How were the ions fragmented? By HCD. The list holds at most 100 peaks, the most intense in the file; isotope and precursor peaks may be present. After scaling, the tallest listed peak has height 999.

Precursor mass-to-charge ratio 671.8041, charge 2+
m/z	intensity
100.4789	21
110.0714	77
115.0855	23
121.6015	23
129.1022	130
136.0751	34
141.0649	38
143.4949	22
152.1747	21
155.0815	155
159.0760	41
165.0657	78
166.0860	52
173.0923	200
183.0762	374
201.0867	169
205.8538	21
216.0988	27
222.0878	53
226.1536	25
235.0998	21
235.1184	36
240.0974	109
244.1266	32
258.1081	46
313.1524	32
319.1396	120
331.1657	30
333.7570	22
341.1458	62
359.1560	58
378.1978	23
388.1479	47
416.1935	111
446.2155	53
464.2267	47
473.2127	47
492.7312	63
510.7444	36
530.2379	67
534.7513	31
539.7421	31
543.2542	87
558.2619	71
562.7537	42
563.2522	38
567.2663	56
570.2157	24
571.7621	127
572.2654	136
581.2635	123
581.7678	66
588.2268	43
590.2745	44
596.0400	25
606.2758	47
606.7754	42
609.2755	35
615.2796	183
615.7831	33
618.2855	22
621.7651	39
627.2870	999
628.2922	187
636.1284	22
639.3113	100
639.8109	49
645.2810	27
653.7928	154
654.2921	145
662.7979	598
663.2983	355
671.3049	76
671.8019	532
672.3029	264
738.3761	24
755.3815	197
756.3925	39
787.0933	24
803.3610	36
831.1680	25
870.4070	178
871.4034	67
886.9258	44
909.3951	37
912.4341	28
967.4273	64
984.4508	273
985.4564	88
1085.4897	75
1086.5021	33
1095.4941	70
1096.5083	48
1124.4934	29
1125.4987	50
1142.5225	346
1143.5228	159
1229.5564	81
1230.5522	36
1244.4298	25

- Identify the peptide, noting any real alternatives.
  [+42.0106]-ASGTNDKPGGPHY (confidence 99%)

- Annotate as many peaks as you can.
  110.0714 = imm(H); 136.0751 = imm(Y); 141.0649 = GT-H2O internal; 155.0815 = PG internal; 159.0760 = GT internal; 173.0923 = a2; 183.0762 = b2-H2O; 201.0867 = b2; 216.0988 = TN internal; 226.1536 = KP internal; 235.1184 = PH internal; 240.0974 = b3-H2O; 244.1266 = DK internal; 258.1081 = b3; 319.1396 = y2; 341.1458 = b4-H2O; 359.1560 = b4; 378.1978 = y7²⁺; 388.1479 = GTND internal; 416.1935 = y3; 446.2155 = PGGPH internal; 473.2127 = y4; 492.7312 = y9²⁺; 530.2379 = y5; 543.2542 = y10²⁺; 562.7537 = y11-H2O²⁺; 563.2522 = y11-H2O²⁺+i; 570.2157 = b6-H2O; 571.7621 = y11²⁺; 572.2654 = b12-H2O²⁺; 581.2635 = b12²⁺; 581.7678 = b12²⁺+i; 588.2268 = b6; 606.2758 = y12-H2O²⁺; 606.7754 = y12-H2O²⁺+i; 615.2796 = y12²⁺; 615.7831 = y12²⁺+i; 627.2870 = y6; 628.2922 = y6+i; 662.7979 = parent-H2O²⁺; 663.2983 = parent-H2O²⁺+i; 671.8019 = parent²⁺; 672.3029 = parent²⁺+i; 755.3815 = y7; 909.3951 = b10-H2O; 967.4273 = y9-NH3; 984.4508 = y9; 985.4564 = y9+i; 1085.4897 = y10; 1086.5021 = y10+i; 1125.4987 = y11-NH3; 1142.5225 = y11; 1143.5228 = y11+i; 1229.5564 = y12; 1230.5522 = y12+i

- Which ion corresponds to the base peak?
  m/z 627.2870 is identified as y6, representing the last 6 residues (PGGPHY), charge 1+.